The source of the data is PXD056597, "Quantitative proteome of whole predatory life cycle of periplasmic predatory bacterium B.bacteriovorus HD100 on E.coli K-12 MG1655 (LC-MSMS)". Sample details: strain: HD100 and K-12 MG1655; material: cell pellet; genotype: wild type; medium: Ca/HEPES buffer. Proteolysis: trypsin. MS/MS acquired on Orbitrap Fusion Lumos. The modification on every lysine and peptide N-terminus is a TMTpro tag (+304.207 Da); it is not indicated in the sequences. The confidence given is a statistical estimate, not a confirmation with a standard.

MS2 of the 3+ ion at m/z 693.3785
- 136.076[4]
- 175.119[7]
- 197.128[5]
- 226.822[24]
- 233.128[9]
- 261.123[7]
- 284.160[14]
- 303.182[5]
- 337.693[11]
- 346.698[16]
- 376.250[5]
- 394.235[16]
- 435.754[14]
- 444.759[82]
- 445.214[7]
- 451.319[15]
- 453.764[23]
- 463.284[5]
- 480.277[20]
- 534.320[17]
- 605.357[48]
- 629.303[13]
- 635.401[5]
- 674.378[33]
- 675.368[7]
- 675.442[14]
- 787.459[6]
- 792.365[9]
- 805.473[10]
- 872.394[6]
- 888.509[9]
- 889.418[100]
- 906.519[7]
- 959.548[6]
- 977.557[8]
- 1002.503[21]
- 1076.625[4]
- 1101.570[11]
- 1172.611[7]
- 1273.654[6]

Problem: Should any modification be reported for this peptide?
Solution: The answer is no.

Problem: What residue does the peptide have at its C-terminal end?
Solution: R (arginine).

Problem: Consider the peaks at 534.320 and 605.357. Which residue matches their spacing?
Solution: For a gap of 71.037, the match is alanine (A), with residue mass 71.037.

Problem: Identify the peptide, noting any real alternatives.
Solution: ASAASITAVIPYYGYAR
Estimated confidence: 0.99

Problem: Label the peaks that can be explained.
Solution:
  136.076 imm(Y)
  175.119 y1
  233.128 internal-PY-CO
  261.123 internal-PY
  376.250 b1
  445.214 y7 2+
  463.284 b2
  534.320 b3
  605.357 b4
  629.303 y5
  674.378 b5-H2O
  787.459 b6-H2O
  792.365 y6
  805.473 b6
  872.394 y7-NH3
  888.509 b7-H2O
  889.418 y7
  906.519 b7
  959.548 b8-H2O
  977.557 b8
  1002.503 y8
  1076.625 b9
  1101.570 y9
  1172.611 y10
  1273.654 y11

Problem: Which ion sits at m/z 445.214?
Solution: The ion observed at m/z 445.214 is y7 2+. It represents the last 7 residues (PYYGYAR), charge 2+.

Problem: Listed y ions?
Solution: y1, y5, y6, y7, y8, y9, y10 and y11.